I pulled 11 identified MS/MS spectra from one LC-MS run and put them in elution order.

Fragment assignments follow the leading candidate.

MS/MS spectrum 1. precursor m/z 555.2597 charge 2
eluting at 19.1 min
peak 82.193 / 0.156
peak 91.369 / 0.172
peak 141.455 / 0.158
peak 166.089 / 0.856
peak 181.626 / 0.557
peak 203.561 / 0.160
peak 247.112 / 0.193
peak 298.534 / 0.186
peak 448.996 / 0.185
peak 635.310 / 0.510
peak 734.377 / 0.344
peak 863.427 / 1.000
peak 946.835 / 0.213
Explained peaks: 247.11 is b2; 635.31 is y5; 734.38 is y6; 863.43 is y7
Putative IDs:
1) VM(ox)EVTETER (90%)
PTMs: oxidation on M2 | Error: -2.0 ppm | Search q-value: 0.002

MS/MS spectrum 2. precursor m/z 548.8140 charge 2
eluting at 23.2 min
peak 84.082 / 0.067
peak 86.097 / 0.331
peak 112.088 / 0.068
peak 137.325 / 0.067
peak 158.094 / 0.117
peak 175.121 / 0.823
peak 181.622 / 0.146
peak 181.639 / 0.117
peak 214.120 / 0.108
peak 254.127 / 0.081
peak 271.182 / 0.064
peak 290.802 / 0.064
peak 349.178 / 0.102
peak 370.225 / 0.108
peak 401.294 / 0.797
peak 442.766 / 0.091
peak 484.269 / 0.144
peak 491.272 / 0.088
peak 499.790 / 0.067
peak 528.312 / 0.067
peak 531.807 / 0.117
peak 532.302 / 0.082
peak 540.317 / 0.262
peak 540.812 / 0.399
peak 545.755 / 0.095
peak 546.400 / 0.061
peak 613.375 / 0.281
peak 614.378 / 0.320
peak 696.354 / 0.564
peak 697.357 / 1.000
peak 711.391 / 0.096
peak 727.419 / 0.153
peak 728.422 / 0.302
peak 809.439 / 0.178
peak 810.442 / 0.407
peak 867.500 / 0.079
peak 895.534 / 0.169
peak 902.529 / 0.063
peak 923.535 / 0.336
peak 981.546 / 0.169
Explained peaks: 86.10 is immonium L/I; 112.09 is immonium R-NH3; 158.09 is y1-NH3; 175.12 is y1; 214.12 is b2; 271.18 is y2-NH3; 370.23 is b3; 401.29 is y3; 484.27 is b4; 613.38 is y5; 696.35 is b6; 727.42 is y6; 809.44 is b7
Putative IDs:
1) VNRNPDLIR (99%)
PTMs: none | Error: -1.3 ppm | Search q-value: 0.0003

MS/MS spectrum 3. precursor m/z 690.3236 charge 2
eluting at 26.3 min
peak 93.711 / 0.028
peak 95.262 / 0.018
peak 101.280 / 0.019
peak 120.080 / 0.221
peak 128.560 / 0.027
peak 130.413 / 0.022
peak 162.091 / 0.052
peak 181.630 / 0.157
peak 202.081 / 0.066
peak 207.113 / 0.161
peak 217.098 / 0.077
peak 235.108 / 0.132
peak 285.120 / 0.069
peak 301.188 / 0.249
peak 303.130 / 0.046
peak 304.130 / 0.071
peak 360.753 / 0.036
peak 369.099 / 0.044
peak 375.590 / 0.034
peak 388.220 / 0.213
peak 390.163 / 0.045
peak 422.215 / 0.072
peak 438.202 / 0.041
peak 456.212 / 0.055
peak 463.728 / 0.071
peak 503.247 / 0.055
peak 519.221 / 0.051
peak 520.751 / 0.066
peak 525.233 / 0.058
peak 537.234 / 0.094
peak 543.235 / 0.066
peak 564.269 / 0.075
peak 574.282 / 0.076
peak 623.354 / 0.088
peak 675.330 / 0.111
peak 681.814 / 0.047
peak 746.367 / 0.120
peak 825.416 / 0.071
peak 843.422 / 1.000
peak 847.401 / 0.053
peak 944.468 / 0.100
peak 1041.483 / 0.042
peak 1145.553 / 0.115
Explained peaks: 120.08 is immonium F; 202.08 is internal SN; 207.11 is a2; 217.10 is b2-H2O; 235.11 is b2; 285.12 is internal SNT-H2O; 301.19 is y3; 303.13 is internal SNT; 304.13 is b3-H2O; 388.22 is y4; 390.16 is internal SSNT; 422.22 is y9^2; 456.21 is internal PATAD; 463.73 is y10-H2O^2; 503.25 is y5; 519.22 is b5-H2O; 520.75 is y11-H2O^2; 537.23 is b5; 564.27 is y12-H2O^2; 574.28 is y6; 675.33 is y7; 681.81 is precursor-NH3^2; 746.37 is y8; 825.42 is y9-H2O; 843.42 is y9; 944.47 is y10; 1041.48 is y11-NH3; 1145.55 is y12
Putative IDs:
1) FSSNTPATADSPGK (99%)
PTMs: none | Error: -2.8 ppm | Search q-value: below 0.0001

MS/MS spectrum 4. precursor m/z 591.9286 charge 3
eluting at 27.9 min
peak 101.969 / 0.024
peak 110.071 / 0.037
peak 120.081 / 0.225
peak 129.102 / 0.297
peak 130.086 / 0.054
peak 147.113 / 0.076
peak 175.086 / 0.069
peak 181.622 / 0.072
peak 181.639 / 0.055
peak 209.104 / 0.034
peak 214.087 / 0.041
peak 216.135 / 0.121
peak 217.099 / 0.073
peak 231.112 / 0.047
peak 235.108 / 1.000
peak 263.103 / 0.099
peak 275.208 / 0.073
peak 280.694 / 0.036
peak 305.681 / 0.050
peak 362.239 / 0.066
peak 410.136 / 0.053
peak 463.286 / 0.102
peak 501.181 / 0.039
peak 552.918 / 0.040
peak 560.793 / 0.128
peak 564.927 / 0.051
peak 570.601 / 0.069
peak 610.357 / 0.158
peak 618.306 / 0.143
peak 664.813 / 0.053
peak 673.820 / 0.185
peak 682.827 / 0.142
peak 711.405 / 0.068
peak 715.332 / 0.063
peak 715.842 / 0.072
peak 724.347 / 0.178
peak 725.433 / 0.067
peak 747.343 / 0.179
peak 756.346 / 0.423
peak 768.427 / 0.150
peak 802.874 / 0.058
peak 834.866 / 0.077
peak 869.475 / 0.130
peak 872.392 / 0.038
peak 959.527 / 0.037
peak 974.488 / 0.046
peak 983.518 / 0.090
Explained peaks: 110.07 is immonium H; 120.08 is immonium F; 129.10 is y1-H2O; 130.09 is y1-NH3; 147.11 is y1; 181.62 is y3^2; 216.14 is internal SK; 235.11 is a2; 263.10 is b2; 275.21 is y2; 305.68 is y5^2; 362.24 is y3; 410.14 is b3; 463.29 is y4; 560.79 is y10^2; 570.60 is precursor-CH4SO^3; 610.36 is y5; 618.31 is y11^2; 673.82 is y12-H2O^2; 682.83 is y12^2; 711.41 is y6; 724.35 is y13-CH4SO^2; 747.34 is y13-H2O^2; 756.35 is y13^2; 768.43 is y7; 869.48 is y8; 983.52 is y9
Putative IDs:
1) DFM(ox)EDHNTGTFTSKK (99%)
PTMs: oxidation on M3 | Error: -2.0 ppm | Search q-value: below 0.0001

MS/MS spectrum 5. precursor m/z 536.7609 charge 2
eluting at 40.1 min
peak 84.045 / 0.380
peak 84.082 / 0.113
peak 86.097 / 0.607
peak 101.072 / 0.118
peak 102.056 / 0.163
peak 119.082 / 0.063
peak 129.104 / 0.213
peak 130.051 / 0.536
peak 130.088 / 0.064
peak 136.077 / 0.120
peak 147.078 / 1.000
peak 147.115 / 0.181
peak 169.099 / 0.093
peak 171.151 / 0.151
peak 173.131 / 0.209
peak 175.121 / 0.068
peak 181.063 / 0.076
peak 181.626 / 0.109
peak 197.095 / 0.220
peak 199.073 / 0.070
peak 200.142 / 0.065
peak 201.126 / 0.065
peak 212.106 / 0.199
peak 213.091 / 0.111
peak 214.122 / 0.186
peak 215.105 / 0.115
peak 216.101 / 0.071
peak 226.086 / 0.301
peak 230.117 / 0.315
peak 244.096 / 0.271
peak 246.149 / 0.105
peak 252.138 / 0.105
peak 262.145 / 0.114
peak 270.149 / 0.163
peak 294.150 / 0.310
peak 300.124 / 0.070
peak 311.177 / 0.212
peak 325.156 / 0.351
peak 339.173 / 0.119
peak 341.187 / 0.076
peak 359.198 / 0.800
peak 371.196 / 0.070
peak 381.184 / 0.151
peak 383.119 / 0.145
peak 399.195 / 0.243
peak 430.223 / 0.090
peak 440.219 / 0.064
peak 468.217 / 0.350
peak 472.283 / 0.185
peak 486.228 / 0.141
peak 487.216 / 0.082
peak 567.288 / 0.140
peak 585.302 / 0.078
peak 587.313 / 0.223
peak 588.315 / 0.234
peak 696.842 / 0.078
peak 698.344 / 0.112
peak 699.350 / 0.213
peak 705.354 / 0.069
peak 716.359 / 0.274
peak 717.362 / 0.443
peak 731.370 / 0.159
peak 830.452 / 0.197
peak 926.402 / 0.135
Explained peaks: 84.05 is immonium E-H2O; 84.08 is immonium K-NH3; 86.10 is immonium L/I; 102.06 is a1; 129.10 is y1-H2O; 130.09 is y1-NH3; 147.12 is y1; 216.10 is a2; 226.09 is b2-H2O; 244.10 is b2; 262.15 is y2; 339.17 is b3-H2O; 341.19 is y3-H2O; 359.20 is y3; 468.22 is b4-H2O; 472.28 is y4; 486.23 is b4; 587.31 is y5; 698.34 is y6-H2O; 716.36 is y6
Putative IDs:
1) ENIEDLPDK (99%)
PTMs: none | Error: -1.1 ppm | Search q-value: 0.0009

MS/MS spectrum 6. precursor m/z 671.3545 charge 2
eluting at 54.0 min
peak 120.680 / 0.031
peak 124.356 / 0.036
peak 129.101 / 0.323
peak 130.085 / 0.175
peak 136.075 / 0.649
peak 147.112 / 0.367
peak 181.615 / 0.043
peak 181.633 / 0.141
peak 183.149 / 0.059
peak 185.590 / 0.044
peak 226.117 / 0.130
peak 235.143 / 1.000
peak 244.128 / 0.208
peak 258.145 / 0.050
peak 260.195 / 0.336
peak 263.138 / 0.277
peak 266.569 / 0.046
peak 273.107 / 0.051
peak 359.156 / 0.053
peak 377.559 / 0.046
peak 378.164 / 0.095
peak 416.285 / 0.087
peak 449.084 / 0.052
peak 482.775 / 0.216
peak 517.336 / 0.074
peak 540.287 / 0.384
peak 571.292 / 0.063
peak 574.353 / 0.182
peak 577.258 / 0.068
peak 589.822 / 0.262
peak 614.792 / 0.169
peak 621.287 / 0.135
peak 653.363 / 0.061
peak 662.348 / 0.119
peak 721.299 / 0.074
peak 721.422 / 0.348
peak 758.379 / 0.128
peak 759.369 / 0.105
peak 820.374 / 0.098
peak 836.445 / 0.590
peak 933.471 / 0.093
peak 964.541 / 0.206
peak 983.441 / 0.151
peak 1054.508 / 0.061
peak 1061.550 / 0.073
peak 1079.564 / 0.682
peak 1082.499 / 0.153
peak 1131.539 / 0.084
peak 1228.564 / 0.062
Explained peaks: 129.10 is y1-H2O; 130.09 is y1-NH3; 136.08 is immonium Y; 147.11 is y1; 235.14 is a2; 244.13 is internal DK; 258.15 is internal TGV; 260.20 is y2; 263.14 is b2; 359.16 is internal DKD; 378.16 is b3; 416.29 is y4; 482.78 is y9^2; 517.34 is y5; 540.29 is y10^2; 574.35 is y6; 589.82 is y11^2; 621.29 is b5; 662.35 is precursor-H2O^2; 721.42 is y7; 836.45 is y8; 964.54 is y9; 983.44 is b9; 1061.55 is y10-H2O; 1079.56 is y10; 1082.50 is b10
Putative IDs:
1) YVDKDFGTGVLK (99%)
PTMs: none | Error: -2.4 ppm | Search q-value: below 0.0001

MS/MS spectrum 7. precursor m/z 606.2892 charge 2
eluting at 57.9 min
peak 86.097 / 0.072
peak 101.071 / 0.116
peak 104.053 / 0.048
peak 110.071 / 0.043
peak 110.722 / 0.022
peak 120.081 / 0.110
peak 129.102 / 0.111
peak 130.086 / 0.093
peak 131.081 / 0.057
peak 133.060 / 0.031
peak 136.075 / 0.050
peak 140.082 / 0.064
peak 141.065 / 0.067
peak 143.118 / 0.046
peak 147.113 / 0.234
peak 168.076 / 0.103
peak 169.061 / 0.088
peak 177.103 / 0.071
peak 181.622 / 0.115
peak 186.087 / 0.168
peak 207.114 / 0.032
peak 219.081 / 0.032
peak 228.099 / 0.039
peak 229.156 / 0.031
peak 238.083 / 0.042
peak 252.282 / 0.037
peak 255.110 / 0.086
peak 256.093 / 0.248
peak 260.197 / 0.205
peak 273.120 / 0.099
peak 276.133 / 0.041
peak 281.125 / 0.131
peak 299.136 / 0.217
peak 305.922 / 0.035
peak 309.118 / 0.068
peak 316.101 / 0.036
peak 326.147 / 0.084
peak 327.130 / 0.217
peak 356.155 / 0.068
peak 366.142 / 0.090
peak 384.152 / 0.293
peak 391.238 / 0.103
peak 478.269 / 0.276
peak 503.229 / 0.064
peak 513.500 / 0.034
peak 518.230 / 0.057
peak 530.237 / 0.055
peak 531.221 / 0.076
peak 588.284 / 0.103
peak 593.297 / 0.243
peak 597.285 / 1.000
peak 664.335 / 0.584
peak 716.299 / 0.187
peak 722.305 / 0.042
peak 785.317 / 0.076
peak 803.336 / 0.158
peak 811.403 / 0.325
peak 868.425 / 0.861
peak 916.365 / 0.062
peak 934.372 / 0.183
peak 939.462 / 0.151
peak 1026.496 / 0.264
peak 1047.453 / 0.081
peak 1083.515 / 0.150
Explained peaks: 86.10 is immonium L/I; 101.07 is a1; 104.05 is immonium M; 120.08 is immonium F; 129.10 is y1-H2O; 130.09 is y1-NH3; 147.11 is y1; 168.08 is b2-H2O; 169.06 is b2-NH3; 186.09 is b2; 219.08 is internal SM; 255.11 is b3-H2O; 256.09 is b3-NH3; 260.20 is y2; 273.12 is b3; 276.13 is internal AGF; 326.15 is b4-H2O; 327.13 is b4-NH3; 384.15 is b5-NH3; 391.24 is y3; 478.27 is y4; 530.24 is b6-H2O; 531.22 is b6-NH3; 593.30 is y5; 597.29 is precursor-H2O^2; 664.34 is y6; 716.30 is b8-H2O; 803.34 is b9-H2O; 811.40 is y7; 868.43 is y8; 934.37 is b10-H2O; 939.46 is y9; 1026.50 is y10; 1047.45 is b11-H2O; 1083.52 is y11
Putative IDs:
1) QGSAGFADSMLK (99%)
PTMs: none | Error: -1.1 ppm | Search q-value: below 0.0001

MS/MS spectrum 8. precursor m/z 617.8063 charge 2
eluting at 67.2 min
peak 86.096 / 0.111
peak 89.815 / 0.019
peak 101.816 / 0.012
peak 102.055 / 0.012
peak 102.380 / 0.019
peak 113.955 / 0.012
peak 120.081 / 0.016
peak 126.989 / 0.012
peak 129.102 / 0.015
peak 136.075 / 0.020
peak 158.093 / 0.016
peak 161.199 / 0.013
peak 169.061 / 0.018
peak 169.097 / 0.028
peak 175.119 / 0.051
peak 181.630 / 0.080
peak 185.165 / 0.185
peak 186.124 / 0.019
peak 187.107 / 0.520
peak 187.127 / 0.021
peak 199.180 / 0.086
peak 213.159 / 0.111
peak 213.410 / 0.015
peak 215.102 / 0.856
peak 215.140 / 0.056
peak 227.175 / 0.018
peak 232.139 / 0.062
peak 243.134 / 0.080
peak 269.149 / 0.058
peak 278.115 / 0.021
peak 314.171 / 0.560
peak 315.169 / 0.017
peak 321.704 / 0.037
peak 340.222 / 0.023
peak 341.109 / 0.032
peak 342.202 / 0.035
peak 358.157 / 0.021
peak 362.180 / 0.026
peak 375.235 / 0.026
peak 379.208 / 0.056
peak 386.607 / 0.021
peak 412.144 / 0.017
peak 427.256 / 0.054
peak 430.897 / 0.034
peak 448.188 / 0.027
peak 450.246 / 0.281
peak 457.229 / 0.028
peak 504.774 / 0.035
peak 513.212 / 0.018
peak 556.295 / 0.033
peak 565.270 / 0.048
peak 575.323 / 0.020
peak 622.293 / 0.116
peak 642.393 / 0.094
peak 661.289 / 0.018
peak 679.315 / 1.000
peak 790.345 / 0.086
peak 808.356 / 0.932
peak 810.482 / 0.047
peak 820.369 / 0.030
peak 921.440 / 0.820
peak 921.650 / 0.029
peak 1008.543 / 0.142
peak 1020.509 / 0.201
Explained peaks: 86.10 is immonium L/I; 102.06 is immonium E; 120.08 is immonium F; 158.09 is y1-NH3; 175.12 is y1; 185.17 is internal VL-CO; 187.11 is a2; 213.16 is internal VL; 215.10 is b2; 215.14 is internal LE-CO; 232.14 is y2; 243.13 is internal LE; 314.17 is b3; 342.20 is internal VLE; 362.18 is y3-NH3; 379.21 is y3; 427.26 is b4; 450.25 is y4; 556.30 is b5; 565.27 is y5; 622.29 is y6; 679.32 is y7; 790.35 is y8-H2O; 808.36 is y8; 921.44 is y9; 1020.51 is y10
Putative IDs:
1) DVVLEGGDAFGR (99%)
PTMs: none | Error: -0.7 ppm | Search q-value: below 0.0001

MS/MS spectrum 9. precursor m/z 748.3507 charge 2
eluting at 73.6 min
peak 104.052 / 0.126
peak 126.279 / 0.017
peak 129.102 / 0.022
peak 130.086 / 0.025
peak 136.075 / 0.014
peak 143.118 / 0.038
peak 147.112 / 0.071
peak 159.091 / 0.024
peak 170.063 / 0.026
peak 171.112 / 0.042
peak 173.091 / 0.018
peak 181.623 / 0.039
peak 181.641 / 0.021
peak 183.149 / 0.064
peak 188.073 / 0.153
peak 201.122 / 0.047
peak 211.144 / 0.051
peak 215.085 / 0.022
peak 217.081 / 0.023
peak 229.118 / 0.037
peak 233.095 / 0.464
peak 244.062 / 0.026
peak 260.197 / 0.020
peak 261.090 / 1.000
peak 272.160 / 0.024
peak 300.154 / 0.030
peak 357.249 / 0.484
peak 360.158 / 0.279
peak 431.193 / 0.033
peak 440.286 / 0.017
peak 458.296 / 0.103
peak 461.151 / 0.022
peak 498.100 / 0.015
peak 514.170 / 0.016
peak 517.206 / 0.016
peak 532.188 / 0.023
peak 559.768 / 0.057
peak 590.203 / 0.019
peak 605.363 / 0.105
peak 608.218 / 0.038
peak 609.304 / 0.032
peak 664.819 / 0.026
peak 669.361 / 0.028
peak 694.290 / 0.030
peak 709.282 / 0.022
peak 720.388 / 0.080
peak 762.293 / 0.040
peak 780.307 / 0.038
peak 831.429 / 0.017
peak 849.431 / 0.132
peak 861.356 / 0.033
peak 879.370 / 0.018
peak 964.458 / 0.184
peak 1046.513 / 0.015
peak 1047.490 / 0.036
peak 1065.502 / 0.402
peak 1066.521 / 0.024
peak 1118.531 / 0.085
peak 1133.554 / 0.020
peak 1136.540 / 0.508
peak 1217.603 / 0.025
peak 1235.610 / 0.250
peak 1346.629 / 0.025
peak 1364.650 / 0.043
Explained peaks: 104.05 is immonium M; 129.10 is y1-H2O; 130.09 is y1-NH3; 143.12 is internal VA-CO; 147.11 is y1; 171.11 is internal VA; 173.09 is internal AT; 183.15 is internal PI-CO; 201.12 is internal EV-CO; 211.14 is internal PI; 217.08 is internal TD; 229.12 is internal EV; 233.10 is a2; 260.20 is y2; 261.09 is b2; 272.16 is internal VAT; 300.15 is internal EVA; 357.25 is y3; 360.16 is b3; 431.19 is b4; 440.29 is y4-H2O; 458.30 is y4; 461.15 is internal TDED; 559.77 is y10-H2O^2; 605.36 is y5; 609.30 is y11-H2O^2; 720.39 is y6; 831.43 is y7-H2O; 849.43 is y7; 964.46 is y8; 1047.49 is y9-H2O; 1065.50 is y9; 1118.53 is y10-H2O; 1136.54 is y10; 1217.60 is y11-H2O; 1235.61 is y11; 1346.63 is y12-H2O; 1364.65 is y12
Putative IDs:
1) MEVATDEDFTPIK (99%)
PTMs: none | Error: -2.9 ppm | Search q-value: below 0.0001

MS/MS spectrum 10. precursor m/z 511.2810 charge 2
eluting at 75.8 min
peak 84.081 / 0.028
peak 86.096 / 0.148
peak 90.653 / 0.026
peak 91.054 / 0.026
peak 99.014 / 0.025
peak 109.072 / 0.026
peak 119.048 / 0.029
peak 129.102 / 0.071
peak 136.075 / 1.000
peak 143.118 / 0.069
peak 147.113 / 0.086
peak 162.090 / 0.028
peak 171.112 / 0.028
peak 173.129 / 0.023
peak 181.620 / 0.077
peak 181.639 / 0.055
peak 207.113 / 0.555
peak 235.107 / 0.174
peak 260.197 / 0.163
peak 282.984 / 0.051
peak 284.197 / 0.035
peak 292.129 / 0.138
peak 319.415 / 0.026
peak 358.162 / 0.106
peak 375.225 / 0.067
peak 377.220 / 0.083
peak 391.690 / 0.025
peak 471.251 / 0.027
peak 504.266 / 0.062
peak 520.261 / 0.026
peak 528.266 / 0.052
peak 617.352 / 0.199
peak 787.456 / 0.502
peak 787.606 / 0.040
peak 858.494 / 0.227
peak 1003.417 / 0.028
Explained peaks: 84.08 is immonium K-NH3; 86.10 is immonium L/I; 129.10 is y1-H2O; 136.08 is immonium Y; 143.12 is internal GI-CO; 147.11 is y1; 171.11 is internal GI; 207.11 is a2; 235.11 is b2; 260.20 is y2; 284.20 is internal GIL; 292.13 is b3; 358.16 is internal LED; 375.23 is y3; 504.27 is y4; 617.35 is y5; 787.46 is y7; 858.49 is y8
Putative IDs:
1) YAGILEDLK (99%)
PTMs: none | Error: -1.7 ppm | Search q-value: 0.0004

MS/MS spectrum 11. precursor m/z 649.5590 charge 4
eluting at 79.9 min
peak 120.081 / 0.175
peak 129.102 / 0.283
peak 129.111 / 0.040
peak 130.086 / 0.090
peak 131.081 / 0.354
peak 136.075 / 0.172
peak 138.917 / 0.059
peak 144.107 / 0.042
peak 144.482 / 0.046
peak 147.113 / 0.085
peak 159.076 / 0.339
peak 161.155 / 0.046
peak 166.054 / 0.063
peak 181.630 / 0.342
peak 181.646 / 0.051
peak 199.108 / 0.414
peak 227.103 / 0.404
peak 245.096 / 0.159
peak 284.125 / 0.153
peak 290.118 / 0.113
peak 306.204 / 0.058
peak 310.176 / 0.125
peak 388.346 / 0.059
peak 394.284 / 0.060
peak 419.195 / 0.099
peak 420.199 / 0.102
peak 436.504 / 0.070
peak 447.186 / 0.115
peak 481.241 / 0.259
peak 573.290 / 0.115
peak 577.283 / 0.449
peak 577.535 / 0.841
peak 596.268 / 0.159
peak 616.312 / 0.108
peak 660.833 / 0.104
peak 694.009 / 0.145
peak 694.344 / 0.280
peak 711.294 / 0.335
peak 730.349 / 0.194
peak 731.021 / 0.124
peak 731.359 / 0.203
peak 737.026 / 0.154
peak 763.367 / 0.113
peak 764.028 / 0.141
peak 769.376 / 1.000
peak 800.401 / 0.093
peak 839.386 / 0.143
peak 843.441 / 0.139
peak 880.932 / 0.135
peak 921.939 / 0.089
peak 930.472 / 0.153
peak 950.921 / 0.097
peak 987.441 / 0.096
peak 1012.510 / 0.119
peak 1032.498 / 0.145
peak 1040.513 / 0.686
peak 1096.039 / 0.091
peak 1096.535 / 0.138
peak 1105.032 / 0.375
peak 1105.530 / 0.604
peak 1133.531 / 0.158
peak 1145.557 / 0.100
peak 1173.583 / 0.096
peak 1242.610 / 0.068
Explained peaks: 120.08 is immonium F; 129.10 is y1-H2O; 130.09 is y1-NH3; 131.08 is a2; 136.08 is immonium Y; 147.11 is y1; 159.08 is b2; 199.11 is internal PE-CO; 227.10 is internal PE; 284.13 is internal PEG; 290.12 is b3; 310.18 is y2; 420.20 is y7^2; 447.19 is internal PEGY; 481.24 is y4; 577.28 is y19^4; 577.54 is y19^4 M+1; 596.27 is y5; 694.01 is y17^3; 694.34 is y17^3 M+1; 711.29 is y6; 737.03 is y18^3; 769.38 is y19^3; 839.39 is y7; 880.93 is y14^2; 930.47 is y15^2; 1040.51 is y17^2; 1096.04 is y18-H2O^2; 1096.54 is y18-H2O^2 M+1; 1105.03 is y18^2; 1105.53 is y18^2 M+1; 1133.53 is y9
Putative IDs:
1) SAMPEGYVQERTIFFKDDGNYK (99%)
PTMs: none | Error: -1.6 ppm | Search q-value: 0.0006

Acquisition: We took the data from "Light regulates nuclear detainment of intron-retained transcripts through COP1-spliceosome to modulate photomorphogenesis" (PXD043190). The sample was taken from Arabidopsis thaliana. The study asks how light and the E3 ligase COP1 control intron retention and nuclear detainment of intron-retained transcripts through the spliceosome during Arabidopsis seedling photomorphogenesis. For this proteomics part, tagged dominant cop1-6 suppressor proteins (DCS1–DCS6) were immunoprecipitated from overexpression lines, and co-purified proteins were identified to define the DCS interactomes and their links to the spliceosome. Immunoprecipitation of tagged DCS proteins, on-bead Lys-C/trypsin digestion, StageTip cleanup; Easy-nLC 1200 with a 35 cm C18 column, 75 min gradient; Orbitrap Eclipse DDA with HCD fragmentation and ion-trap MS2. Recorded for this sample: genotype: DCS1 overexpression (YFP tag); treatment: immunoprecipitation bait DCS1 (YFP tag). Proteins were digested with trypsin. Fragmentation = HCD.